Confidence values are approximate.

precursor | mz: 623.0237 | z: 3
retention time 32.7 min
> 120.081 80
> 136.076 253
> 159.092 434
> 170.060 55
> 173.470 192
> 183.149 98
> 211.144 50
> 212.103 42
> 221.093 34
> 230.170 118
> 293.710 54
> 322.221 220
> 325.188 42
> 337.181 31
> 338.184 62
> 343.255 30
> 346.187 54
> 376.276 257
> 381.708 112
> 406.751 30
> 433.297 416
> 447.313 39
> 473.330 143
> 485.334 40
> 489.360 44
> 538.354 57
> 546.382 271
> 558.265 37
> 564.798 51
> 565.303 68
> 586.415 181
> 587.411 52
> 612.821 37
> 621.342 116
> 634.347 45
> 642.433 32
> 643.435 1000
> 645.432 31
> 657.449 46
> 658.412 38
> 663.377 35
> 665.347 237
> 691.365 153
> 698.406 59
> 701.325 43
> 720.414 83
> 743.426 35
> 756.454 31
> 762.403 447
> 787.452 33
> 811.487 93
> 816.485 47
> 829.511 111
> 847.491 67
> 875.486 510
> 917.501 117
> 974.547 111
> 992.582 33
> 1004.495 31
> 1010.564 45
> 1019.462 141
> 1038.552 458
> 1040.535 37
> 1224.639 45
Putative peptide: [+229.1629]-QM[+15.9949]SVAIYWPLGK[+229.1629]
Est. probability: 99%
Chemical formula: C82[13C]8H141N17[15N]2O21S; Precursor mass error: +0.7 ppm; Explained intensity: 65%; Bond coverage: 8 of 11; Source protein: Hydroxyproline-rich cell wall protein (CHLRE_16g693601v5, A0A2K3CSD6); Protein positions: 190-201; Taxon: Chlamydomonas reinhardtii; Measured neutral mass: 1866.049 Da; Order taken from the database: Q1-V4
Ion assignments:
* 643.435 = y4
* 875.486 = b6
* 1038.552 = b7
* 762.403 = b5
* 159.092 = immonium W
* 433.297 = y2
* 546.382 = y3
* 376.276 = y1
* 136.076 = immonium Y
* 322.221 = y4++
* 691.365 = b4
* 230.170 = cleaved tag
* 829.511 = y5
* 974.547 = b7-CH4SO
* 183.149 = internal PL-CO
* 811.487 = b6-CH4SO
* 847.491 = a6
* 698.406 = b5-CH4SO
* 211.144 = internal PL
* 1224.639 = b8
* 992.582 = y6
* 406.751 = y5-NH3++

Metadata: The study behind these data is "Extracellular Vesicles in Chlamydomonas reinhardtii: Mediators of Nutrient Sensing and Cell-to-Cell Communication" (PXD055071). The sample originates from Chlamydomonas reinhardtii. Experimental condition: material: extracellular vesicles from culture medium. Digestion of the proteins employed trypsin. MS instrument: Orbitrap Fusion | fragmentation: HCD.